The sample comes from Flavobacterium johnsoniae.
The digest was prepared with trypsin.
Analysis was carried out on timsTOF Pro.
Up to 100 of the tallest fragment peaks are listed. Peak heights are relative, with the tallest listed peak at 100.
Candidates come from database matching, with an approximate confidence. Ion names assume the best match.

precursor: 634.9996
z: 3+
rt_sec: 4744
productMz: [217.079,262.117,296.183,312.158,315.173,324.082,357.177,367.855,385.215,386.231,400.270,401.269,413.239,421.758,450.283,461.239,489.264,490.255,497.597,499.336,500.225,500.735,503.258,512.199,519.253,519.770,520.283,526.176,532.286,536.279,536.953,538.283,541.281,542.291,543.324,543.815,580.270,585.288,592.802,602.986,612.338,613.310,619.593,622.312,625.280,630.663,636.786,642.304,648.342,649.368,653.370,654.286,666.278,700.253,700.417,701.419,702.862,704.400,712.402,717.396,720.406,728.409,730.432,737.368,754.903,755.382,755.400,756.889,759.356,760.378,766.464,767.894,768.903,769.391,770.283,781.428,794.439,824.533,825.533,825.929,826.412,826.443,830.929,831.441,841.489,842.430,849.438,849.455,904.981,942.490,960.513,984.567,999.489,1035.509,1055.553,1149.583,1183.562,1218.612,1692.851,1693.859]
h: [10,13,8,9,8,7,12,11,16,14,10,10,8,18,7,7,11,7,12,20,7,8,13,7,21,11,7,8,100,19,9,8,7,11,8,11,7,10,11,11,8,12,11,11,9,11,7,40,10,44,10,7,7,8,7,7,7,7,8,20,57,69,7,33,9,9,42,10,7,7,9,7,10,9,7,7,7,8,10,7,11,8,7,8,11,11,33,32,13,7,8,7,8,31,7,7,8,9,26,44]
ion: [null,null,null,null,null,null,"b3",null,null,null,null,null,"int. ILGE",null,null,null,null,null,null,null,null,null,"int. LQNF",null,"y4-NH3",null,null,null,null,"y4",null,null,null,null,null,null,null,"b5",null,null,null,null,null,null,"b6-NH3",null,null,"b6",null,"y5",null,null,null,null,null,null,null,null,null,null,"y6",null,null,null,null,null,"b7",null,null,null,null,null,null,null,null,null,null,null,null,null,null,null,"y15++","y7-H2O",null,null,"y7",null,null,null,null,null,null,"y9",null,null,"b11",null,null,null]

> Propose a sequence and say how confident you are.
LENDLGILGEEALQNFK, confident

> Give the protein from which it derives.
acyl-CoA oxidase (BKM63_15285, A0A1J7BR74), residues 107 to 123; number of other genes with the same peptide: 1.

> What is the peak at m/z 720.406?
Assignment for m/z 720.406: y6, i.e. the last 6 residues (ALQNFK), charge 1+.